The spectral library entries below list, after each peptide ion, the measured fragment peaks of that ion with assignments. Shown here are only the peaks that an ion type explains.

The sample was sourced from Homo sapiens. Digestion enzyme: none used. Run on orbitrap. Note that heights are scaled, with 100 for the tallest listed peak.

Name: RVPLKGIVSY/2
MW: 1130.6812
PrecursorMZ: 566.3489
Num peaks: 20
84.08 29 immonium K-NH3
86.10 87 immonium L/I
112.09 5 immonium R-NH3
136.08 67 immonium Y
182.08 47 y1
228.18 4 a2
251.10 4 y2-H2O
256.18 11 b2
269.11 28 y2
317.21 7 b6-H2O 2+
398.27 4 int. KGIV
438.32 5 a4
466.31 20 b4
594.41 26 b5
608.42 3 int. PLKGIV
651.43 18 b6
736.52 73 a7
764.51 32 b7
835.59 100 a8
863.58 26 b8
ID confidence: very strong

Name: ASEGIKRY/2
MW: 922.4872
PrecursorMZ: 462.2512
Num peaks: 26
84.04 5 immonium E-H2O
84.08 5 immonium K-NH3
86.10 20 immonium L/I
102.06 19 immonium E
131.08 18 a2
136.08 20 immonium Y
141.07 7 b2-H2O
159.08 18 b2
182.08 12 y1
187.07 2 int. EG
189.09 7 int. SE-CO
199.07 4 int. SE-H2O
217.08 6 int. SE
270.11 6 b3-H2O
274.10 3 int. SEG
338.18 8 y2
345.14 4 b4
466.28 21 y3
579.36 9 y4
636.38 86 y5
742.42 8 b7
747.41 43 y6-H2O
765.43 49 y6
834.45 6 y7-H2O
852.45 81 y7
923.49 100 precursor
ID confidence: very strong